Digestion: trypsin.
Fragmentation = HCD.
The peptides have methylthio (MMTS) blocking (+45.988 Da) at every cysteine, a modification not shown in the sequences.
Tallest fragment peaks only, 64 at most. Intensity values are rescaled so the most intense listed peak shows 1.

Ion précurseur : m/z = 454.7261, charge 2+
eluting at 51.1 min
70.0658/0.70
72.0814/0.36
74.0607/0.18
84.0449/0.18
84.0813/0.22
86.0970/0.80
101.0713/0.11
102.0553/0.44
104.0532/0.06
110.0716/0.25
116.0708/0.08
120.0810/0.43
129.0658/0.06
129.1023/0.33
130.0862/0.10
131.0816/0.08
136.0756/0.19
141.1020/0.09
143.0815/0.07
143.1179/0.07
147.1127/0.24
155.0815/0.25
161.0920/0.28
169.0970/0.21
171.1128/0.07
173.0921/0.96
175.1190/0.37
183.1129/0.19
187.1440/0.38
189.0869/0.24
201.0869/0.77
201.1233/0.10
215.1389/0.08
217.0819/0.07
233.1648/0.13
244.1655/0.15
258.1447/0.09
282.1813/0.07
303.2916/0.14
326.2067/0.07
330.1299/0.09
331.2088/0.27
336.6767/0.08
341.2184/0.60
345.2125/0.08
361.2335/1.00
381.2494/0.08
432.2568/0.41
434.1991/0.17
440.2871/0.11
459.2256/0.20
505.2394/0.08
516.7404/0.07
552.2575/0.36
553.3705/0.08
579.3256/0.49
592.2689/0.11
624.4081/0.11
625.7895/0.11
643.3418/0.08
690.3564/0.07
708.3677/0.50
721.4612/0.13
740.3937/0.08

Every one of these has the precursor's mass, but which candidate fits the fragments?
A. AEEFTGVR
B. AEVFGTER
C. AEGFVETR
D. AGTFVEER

Best fit: A
Number of matched b and y ions: 7 for A, 3 for B, 3 for C and 2 for D.

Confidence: 0.99
What each peak is: immonium V = 72.08; immonium T = 74.06; immonium E-H2O = 84.04; immonium E = 102.06; immonium F = 120.08; a2+ = 173.09; y1+ = 175.12; b2+ = 201.09; int TGV = 258.14; b3+ = 330.13; y3+ = 331.21; y4+ = 432.26; y5+ = 579.33; y6-H2O+ = 690.36; y6+ = 708.37